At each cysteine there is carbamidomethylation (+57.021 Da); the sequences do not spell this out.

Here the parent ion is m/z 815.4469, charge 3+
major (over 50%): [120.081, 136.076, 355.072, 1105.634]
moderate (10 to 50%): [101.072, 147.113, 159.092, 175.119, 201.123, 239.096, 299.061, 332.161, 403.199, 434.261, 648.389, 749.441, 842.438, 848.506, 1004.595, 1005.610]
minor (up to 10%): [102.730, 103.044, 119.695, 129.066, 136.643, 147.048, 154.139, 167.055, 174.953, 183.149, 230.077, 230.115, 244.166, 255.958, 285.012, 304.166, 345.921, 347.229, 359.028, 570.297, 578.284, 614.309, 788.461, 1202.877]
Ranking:
  ITQELDNVNQALTGVVTTLSSLK - 90%
Formula: C105H182N28O38; Precursor error: +0.8 ppm; Explained intensity: 28%; Cleavages seen: 8 of 22; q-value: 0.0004; Protein: Structural maintenance of chromosomes protein (Tb05.6E7.170, Q57UB5); Residues: 699-721; Order taken from the database: I1-L12, G14-V15, T18-L19, S21-L22
Fragment annotation:
| m/z | ion |
|---|---|
| 1105.63 | y11 |
| 848.51 | y8 |
| 101.07 | imm(Q) |
| 1004.60 | y10 |
| 749.44 | y7 |
| 147.11 | y1 |
| 648.39 | y6 |
| 434.26 | y4 |
| 347.23 | y3 |

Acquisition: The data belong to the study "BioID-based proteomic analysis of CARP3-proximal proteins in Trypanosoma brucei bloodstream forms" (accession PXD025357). The sample was obtained from Trypanosoma brucei. The study asks which proteins lie close to the flagellar tip protein CARP3, which is needed for social motility and tsetse fly salivary gland colonization in Trypanosoma brucei. Conditions of this sample: material: cells; time: bloodstream form. The sample was digested using trypsin. Mass spectrometer: Q Exactive. Note that fragments of known charge are reported as if singly charged.